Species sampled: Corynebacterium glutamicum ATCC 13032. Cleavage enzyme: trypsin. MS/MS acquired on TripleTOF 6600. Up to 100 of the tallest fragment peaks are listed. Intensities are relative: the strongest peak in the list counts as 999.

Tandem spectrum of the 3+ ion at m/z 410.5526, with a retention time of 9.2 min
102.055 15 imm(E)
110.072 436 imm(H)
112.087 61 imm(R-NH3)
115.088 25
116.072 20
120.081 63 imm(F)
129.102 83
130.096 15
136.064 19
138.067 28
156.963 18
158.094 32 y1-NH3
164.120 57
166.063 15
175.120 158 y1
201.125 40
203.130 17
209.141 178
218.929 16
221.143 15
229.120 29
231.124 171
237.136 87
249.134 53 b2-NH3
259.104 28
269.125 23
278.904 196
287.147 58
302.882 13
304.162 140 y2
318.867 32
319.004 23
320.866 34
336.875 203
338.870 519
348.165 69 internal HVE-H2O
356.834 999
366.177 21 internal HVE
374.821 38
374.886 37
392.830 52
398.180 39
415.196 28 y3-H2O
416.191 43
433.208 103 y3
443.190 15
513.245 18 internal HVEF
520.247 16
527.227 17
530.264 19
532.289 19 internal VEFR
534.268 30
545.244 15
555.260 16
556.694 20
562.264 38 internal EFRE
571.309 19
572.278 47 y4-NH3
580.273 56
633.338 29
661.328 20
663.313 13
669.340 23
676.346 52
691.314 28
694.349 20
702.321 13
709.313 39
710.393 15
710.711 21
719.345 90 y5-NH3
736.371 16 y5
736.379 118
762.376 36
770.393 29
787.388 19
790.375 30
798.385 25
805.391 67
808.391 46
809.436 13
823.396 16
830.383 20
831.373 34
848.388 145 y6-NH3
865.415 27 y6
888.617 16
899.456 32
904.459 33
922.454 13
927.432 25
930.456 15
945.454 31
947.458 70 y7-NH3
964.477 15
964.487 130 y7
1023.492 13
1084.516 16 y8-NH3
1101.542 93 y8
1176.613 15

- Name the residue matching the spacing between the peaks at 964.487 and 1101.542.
  The residue matching the gap of 137.055 is histidine (H), residue mass 137.059.

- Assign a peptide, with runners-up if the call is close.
  KHVEFREER
Est. probability: 99%

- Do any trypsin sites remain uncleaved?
  2 skipped, after K1 and R6.

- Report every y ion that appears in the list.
  y1, y2, y3, y5, y6, y7 and y8.